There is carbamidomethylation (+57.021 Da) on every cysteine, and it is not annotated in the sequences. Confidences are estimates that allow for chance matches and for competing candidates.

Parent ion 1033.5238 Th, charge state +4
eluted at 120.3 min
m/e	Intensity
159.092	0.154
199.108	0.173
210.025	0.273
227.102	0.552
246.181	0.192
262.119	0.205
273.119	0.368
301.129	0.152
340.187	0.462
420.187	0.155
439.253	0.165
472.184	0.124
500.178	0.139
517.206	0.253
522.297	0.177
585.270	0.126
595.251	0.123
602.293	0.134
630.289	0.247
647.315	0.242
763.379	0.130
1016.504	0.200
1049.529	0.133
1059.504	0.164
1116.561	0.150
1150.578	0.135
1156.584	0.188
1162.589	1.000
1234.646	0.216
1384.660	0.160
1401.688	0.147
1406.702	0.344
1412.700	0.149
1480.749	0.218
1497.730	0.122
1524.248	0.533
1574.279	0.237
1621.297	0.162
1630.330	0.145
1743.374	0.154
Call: SGQFNLPEIVSFGTWHVVTRFQSTPQKTFSSDFEVK
Estimated probability: 0.90
Modifications: none; Chemical formula: C190H280N48O56; Precursor error: +3.0 ppm; Explained intensity: 42%; Bonds covered: 11 of 35; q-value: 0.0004; Precursor neutral mass: 4130.066 Da; Order taken from the database: S1-Q3, N5-L6, P7-F12, G13-W15, H16-V17, V18-T19, R20-T24, P25-K27, T28-D32, F33-E34, V35-K36
Fragment annotation: 246.18 [y2]; 522.30 [y4]; 1059.50 [y9]; 1412.70 [y12]; 1016.50 [y17++]; 1116.56 [y19++]; 1234.65 [y21++]; 1406.70 [y24++]; 273.12 [b3]; 420.19 [b4]; 647.32 [b6]; 1621.30 [y28-NH3++]; 517.21 [b5-NH3]; 630.29 [b6-NH3]; 340.19 [internal LPE]; 439.25 [internal PEIV]; 159.09 [immonium W]

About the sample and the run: Sample species: Salmo salar. Sample conditions: material: blood plasma. The protease used was trypsin. Instrument for these spectra: Q Exactive.